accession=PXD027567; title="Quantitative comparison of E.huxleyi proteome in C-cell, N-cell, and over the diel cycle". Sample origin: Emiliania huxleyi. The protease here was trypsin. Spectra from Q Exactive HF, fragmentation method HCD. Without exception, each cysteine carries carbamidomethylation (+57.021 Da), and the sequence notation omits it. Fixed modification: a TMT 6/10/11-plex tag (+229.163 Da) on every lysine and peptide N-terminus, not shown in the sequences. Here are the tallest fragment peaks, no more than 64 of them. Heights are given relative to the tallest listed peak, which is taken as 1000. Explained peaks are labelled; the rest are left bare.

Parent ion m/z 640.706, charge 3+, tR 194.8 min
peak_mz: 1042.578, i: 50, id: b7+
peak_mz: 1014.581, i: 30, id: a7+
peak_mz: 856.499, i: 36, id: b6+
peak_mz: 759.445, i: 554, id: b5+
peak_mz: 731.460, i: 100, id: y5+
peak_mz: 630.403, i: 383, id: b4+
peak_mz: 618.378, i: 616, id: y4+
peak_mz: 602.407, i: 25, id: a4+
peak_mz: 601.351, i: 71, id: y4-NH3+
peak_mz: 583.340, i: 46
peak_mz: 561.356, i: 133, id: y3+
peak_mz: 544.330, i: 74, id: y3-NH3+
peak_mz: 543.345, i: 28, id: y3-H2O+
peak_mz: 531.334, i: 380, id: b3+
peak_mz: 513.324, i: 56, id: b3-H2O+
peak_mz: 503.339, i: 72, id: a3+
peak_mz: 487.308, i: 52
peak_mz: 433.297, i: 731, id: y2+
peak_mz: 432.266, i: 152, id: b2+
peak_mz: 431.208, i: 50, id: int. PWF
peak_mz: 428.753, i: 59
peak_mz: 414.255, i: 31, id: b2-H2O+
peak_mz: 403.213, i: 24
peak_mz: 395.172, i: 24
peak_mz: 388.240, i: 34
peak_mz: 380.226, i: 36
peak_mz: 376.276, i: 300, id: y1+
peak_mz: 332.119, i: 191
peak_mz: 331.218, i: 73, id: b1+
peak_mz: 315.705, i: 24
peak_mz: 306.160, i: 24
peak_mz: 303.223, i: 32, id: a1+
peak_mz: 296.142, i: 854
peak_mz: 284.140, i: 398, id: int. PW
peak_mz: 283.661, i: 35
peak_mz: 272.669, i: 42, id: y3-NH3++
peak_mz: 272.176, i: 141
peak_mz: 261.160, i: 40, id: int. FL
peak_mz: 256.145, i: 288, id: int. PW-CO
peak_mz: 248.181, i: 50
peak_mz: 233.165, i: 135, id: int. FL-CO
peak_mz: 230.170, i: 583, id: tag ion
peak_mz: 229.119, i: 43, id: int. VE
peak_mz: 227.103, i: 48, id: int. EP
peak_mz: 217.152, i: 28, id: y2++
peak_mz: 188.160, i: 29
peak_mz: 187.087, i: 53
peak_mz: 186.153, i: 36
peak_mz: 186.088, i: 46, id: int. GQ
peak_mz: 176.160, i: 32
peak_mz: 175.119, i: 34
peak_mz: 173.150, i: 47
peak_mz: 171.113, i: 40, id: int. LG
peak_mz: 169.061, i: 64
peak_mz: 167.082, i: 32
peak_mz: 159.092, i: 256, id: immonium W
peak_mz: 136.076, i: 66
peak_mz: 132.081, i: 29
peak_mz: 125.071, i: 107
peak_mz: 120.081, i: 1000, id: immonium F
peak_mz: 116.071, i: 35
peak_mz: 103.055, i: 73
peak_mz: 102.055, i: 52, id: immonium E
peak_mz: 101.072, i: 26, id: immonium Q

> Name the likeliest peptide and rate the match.
TTVVEPWFLGQGK (near certain)

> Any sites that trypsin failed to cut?
It has none.